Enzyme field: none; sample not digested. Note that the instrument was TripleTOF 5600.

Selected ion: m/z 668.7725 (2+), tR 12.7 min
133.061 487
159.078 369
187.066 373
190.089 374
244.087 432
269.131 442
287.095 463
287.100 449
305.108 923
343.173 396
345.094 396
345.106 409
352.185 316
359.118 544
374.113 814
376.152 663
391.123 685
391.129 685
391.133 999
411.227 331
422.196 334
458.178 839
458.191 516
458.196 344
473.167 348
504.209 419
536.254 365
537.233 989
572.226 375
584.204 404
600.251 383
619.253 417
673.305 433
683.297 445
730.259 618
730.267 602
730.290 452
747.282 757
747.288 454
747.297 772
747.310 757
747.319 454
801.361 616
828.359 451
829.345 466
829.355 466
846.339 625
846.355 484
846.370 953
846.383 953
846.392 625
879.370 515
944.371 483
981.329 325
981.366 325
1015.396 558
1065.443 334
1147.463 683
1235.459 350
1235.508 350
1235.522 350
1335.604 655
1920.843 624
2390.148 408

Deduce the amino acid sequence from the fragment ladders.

Given a precursor m/z of 668.7725 and a charge of 2+, the neutral mass equals 1335.530 Da.

Take water plus a proton (19.018) as the start and read the y series from the C-terminus:
y1 133.061: +114.043 = N
y2 190.089: +57.028 = G
y3 305.108: +115.019 = D
y4 376.152: +71.044 = A
Subtract the last y ion from the whole peptide (MH+): 960.39 = a stretch of undetermined residues

b ladder, read from the N-terminal end, beginning with a proton (1.007):
b2 244.087: +243.080 = possibly D + Q, or E + N (order not shown)
b3 391.129: +147.042 = M(+15.99)
b4 504.209: +113.080 = L/I
b6 747.297: +243.088 = possibly D + Q, or E + N, or G + W (order not shown)
b7 846.370: +99.073 = V
b? 1147.463: +301.093 = possibly D + W (order not shown)
From: last b ion; to: whole peptide (MH+ - H2O); difference: 171.06 = possibly G + N (order not shown)

b 846.370 plus y 376.152 differs from the neutral mass plus two protons by 115.02 = D

Result: (243.080 Da)M[Oxidation]L(243.088 Da)VDADGN, incomplete where a mass is shown. L is written for L/I.

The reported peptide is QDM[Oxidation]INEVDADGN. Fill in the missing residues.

Gap 243.080 -> QD (243.086)
Gap 243.088 -> NE (243.086)
Peptide mass: 1335.525 Da (calculated).

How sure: 99%
Peak labels:
ion	m/z
b7	846.370
y3	305.108
b3-NH3	374.113
b6	747.297
b3	391.129
b10	1147.463
y4	376.152
b6-NH3	730.267
b9-NH3	1015.396
y4-NH3	359.118
int NEVD	458.191
y1	133.061
b8-NH3	944.371
b7-NH3	829.345
b7-H2O iso1	829.355
b7-H2O	828.359
y3-H2O	287.100
b6-CH4SO	683.297
b2	244.087
b4	504.209
b5-H2O	600.251
y6-H2O	572.226
y2	190.089
y5-H2O	473.167